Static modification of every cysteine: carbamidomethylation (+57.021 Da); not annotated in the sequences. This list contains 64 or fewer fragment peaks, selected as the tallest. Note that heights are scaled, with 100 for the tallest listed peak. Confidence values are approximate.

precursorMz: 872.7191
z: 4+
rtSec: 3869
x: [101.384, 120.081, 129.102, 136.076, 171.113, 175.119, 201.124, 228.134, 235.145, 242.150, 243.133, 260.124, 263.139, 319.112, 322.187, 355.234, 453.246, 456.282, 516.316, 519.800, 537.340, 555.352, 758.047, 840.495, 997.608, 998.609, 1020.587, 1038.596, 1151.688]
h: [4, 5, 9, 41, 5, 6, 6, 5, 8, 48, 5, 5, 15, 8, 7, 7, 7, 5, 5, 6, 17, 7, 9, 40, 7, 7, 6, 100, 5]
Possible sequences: {"IQITVGENM(+15.99)LM(+15.99)GLASATGVYLAALPTPGGIQIAGK": "60%", "anything else": "40%"}
Observed mass: 3486.847 Da
Fragment assignments:
129.10  y1-H2O
136.08  immonium Y
171.11  int. GL
201.12  int. TV
228.13  int. GGI
235.15  int. VY-CO
242.15  b2
260.12  int. SAT
263.14  int. VY
355.23  b3
453.25  int. PGGIQ
456.28  b4
516.32  y5
519.80  y11++
537.34  b5-H2O
555.35  b5
840.50  y9
1020.59  y11-H2O
1038.60  y11
1151.69  y12

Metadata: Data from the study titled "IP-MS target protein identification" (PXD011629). Recorded for this sample: material: SDS-PAGE gel band of immunoprecipitate; treatment: immunoprecipitation with monoclonal antibody; extract: antibody pull-down, in-gel digest. Protein digestion was performed with trypsin. Precursor fragmentation: HCD.